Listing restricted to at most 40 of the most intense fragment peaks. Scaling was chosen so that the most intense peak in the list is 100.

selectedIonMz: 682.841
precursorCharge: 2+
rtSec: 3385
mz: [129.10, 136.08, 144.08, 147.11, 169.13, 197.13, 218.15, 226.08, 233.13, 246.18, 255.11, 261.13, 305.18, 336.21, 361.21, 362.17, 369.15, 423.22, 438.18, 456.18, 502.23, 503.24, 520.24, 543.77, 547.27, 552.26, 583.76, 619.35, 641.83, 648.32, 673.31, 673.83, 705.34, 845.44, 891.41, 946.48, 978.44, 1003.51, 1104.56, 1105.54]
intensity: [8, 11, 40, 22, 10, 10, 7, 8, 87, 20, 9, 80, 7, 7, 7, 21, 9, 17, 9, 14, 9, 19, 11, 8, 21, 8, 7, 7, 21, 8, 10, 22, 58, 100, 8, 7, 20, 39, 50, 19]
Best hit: M[Oxidation]LTGTPESVQSAK
Match confidence: 99%
PTMs: oxidation on M1 | Formula: C56H97N15O22S | Calculated monoisotopic mass: 1363.6653 Da | Cleavages seen: 8 of 12 | From protein: Far upstream element-binding protein 1 (FUBP1, Q96AE4) | Residues: 149-161 | Protein's organism: Homo sapiens | Neutral mass: 1363.667 Da
Interpreted peaks:
- y1-H2O, 129.10
- y1, 147.11
- b2-CH4SO, 197.13
- y2, 218.15
- a2, 233.13
- b2, 261.13
- y3, 305.18
- b3, 362.17
- y8 2+, 423.22
- b5-H2O, 502.23
- b5, 520.24
- y11-H2O 2+, 543.77
- y6, 619.35
- precursor-H2O 2+, 673.83
- y8, 845.44
- y9, 946.48
- y10, 1003.51
- y11, 1104.56

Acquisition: This sample is of Homo sapiens origin. Conditions of this sample: material: colorectal tissue, microdissected cells (FFPE); clinical group: normal mucosa. Fragmentation used: HCD.